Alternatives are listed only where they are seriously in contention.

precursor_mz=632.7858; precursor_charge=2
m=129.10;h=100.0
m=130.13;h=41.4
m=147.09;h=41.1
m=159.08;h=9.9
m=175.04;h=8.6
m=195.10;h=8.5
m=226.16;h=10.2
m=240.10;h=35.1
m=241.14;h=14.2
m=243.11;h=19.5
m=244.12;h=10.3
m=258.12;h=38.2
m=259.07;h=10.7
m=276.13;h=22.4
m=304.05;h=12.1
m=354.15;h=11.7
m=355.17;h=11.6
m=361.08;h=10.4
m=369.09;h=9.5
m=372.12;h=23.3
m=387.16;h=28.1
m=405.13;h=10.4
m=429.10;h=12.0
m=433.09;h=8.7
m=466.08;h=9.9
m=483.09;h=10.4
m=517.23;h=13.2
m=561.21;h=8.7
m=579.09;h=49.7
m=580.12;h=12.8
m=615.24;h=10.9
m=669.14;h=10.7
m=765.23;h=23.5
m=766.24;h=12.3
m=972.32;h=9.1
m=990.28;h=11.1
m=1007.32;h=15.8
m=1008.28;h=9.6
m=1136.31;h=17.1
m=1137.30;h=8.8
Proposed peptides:
1. KY[Phospho]DT[Phospho]PKPKK (75%)
2. KDGSDGGLEEEK as its M+1 isotope (10%)
Different peptides fit this precursor.
Precursor neutral mass: 1263.557 Da
Labelled peaks (first sequence): y1-18 = 129.10, y1 = 147.09, y2-17 = 258.12, b2-18 or y3-18 = 354.15, b2 or y3 = 372.12, b5 = 765.23, b5+i = 766.24, b7-18 = 972.32, b7 = 990.28, y8 = 1136.31, y8+i = 1137.30

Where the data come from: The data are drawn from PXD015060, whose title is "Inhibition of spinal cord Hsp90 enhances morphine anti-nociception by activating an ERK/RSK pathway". The sample was taken from Mus musculus. Note that the instrument was Orbitrap Fusion Lumos. The fragment scans are low resolution (about ±0.5 m/z).